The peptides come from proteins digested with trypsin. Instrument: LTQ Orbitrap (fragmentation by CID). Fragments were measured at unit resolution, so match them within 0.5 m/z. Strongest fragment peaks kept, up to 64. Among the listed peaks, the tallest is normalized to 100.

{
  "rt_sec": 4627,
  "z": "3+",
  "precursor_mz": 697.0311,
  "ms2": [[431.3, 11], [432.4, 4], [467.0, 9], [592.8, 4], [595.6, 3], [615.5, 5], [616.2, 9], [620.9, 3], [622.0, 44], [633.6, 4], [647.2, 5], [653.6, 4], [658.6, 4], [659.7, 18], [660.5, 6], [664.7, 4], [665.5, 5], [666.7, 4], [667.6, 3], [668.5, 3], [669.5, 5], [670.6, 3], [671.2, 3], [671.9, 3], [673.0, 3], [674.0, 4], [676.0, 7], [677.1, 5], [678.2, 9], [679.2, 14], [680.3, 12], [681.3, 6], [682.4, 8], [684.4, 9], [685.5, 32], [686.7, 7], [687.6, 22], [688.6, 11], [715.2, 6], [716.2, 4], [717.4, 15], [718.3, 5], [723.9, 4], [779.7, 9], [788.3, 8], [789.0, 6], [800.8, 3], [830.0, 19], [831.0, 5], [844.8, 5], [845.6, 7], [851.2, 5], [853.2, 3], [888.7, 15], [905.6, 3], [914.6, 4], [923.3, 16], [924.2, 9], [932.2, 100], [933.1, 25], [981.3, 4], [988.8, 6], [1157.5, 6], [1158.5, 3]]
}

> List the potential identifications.
ILSSIEQKEESKGNDVNAK
Conf.: 99%
Could also be: none close

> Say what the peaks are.
y_4 (431.3), y_4 iso1 (432.4), y_9 2+ (467.0), y_17 3+ (622.0), y_18 3+ or y_12 2+ (659.7), b_12-H2O 2+ (678.2), y_7 (717.4), y_7 iso1 (718.3), y_13 2+ (723.9), b_15 2+ (830.0), y_8 (845.6), y_16 2+ (888.7), y_17 2+ (932.2), b_10 (1157.5), b_10 iso1 (1158.5)

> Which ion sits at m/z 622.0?
The signal at m/z 622.0 is annotated y_17 3+: the last 17 residues (SSIEQKEESKGNDVNAK), charge 3+.

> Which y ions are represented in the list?
y4, y7, y8, y9, y13, y16 and y17.

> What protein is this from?
14-3-3 domain-containing protein (KIW84_057614, A0A9D4X6D3, Pisum sativum), residues 65 to 83.